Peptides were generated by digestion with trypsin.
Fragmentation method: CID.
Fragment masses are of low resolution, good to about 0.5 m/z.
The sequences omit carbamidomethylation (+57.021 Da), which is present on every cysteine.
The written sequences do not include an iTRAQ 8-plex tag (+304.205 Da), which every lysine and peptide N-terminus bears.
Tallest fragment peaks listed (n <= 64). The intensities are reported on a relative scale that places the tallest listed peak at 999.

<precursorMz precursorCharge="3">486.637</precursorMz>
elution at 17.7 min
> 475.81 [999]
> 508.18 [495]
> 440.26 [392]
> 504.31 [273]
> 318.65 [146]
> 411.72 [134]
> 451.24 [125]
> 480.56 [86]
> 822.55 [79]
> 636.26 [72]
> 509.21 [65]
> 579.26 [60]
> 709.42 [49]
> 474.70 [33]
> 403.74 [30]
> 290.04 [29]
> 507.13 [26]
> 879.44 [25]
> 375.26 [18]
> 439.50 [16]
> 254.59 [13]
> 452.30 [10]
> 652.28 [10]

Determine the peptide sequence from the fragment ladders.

With a charge of 3+, the precursor at m/z 486.637 amounts to 1456.889 Da as a neutral molecule.

y ladder, starting at 19.018 for water plus a proton, read from the C-terminus:
y1 451.24: +432.22 = K(+304.21)
y2 508.18: +56.94 = G
y3 579.26: +71.08 = A
y4 636.26: +57.00 = G
The whole peptide (MH+) lies 821.64 above the last y ion, matching residues left unassigned

The b series goes from the N-terminus, and its starting value is a proton (1.007):
b(n) 652.28: +651.27 = residues left unassigned
b(n) 709.42: +57.14 = G
b(n) 822.55: +113.13 = L/I
b(n) 879.44: +56.89 = G
Remainder from the last b ion to MH+ minus water: 560.45 = a gap that could be K(+304.21) + Q

Sequence with mass gaps: <gap 651.27>GLGAGK. L = Leu or Ile.

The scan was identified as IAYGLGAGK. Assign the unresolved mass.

- (+304.21)-IAY: calculated 651.390, observed 651.27
The peptide's calculated mass is 1456.886 Da.

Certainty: very high
Peak annotations: 290.04 y3²⁺, 318.65 y4²⁺, 403.74 y6²⁺, 411.72 b5²⁺, 440.26 b6²⁺, 451.24 y1, 452.30 y1 iso1, 475.81 b7²⁺, 480.56 parent-H2O³⁺, 504.31 b8²⁺, 508.18 y2, 509.21 y2 iso1, 579.26 y3, 636.26 y4, 652.28 b3, 709.42 b4, 822.55 b5, 879.44 b6